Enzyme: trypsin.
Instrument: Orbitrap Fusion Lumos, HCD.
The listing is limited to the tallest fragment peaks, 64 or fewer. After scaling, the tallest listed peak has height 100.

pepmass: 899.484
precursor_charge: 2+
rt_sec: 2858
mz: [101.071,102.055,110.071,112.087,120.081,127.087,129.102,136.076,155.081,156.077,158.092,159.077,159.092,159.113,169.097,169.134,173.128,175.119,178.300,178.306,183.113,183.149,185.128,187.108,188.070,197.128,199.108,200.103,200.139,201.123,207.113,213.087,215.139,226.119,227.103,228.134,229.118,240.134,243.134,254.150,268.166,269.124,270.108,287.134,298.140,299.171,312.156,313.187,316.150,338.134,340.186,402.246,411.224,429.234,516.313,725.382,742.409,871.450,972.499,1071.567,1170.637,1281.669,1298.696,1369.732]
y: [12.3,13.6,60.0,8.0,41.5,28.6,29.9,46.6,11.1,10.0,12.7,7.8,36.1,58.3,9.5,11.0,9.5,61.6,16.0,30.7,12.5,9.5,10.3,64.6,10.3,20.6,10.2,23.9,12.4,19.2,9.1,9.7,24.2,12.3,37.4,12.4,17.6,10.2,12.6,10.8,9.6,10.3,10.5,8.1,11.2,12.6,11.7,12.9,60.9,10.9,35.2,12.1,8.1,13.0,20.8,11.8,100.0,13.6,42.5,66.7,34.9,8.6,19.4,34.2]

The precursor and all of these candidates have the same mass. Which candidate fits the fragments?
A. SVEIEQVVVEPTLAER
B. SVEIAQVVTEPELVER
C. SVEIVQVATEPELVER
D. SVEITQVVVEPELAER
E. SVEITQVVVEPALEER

The answer is B. Matched b and y ion counts: 5 for A, 12 for B, 9 for C, 5 for D and 5 for E.

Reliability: 0.99
What each peak is: 175.12 -> y1, 516.31 -> y4, 742.41 -> y6, 871.45 -> y7, 972.50 -> y8, 1071.57 -> y9, 1170.64 -> y10, 1298.70 -> y11, 1369.73 -> y12, 187.11 -> b2, 316.15 -> b3, 429.23 -> b4, 158.09 -> y1-17, 287.13 -> y2-17, 725.38 -> y6-17, 1281.67 -> y11-17, 169.10 -> b2-18, 298.14 -> b3-18, 411.22 -> b4-18, 159.11 -> a2, 173.13 -> internal VT-28, 183.11 -> internal VT-18, 185.13 -> internal IA, 199.11 -> internal EP-28, 200.10 -> internal AQ, 200.14 -> internal QV-28, 201.12 -> internal VT, 215.14 -> internal EI-28, 227.10 -> internal EP, 228.13 -> internal QV, 229.12 -> internal VE, 243.13 -> internal EI, 299.17 -> internal AQV, 313.19 -> internal IAQ, 340.19 -> internal PEL, 101.07 -> immonium Q, 102.06 -> immonium E, 112.09 -> immonium R-17